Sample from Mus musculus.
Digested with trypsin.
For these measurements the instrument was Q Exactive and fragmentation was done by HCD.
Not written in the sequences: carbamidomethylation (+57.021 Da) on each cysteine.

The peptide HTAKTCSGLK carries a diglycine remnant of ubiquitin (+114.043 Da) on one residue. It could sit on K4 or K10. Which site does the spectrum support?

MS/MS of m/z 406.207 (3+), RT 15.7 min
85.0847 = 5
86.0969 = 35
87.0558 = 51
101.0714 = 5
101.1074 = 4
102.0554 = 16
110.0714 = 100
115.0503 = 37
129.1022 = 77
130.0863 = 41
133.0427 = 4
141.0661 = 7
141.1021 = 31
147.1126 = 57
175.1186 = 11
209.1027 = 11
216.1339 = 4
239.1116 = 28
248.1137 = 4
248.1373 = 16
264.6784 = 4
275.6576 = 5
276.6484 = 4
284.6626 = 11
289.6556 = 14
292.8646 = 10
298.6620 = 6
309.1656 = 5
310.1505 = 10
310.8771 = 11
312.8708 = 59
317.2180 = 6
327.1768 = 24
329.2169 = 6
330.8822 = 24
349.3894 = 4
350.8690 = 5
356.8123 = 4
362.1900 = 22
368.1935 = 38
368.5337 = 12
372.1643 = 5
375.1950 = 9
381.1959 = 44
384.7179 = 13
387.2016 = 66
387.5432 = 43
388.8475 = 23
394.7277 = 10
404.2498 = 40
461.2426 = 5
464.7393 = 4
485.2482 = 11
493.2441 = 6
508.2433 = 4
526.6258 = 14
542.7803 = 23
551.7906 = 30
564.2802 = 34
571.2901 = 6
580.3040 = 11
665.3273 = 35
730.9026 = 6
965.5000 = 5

site: K4 | peptide: HTAK[GG]TCSGLK. Localization to K4 is in line with y1 at 147.1126, y4 at 404.2498 and y6 at 665.3273; localization to K10 is not.

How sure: near certain, 99%
What each peak is: 86.10: immonium L/I, 101.11: immonium K, 110.07: immonium H, 129.10: y1-H2O, 130.09: y1-NH3, 133.04: immonium C(cam), 147.11: y1, 239.11: b2, 276.65: b4(2+), 310.15: b3, 317.22: y3, 404.25: y4, 564.28: y5, 665.33: y6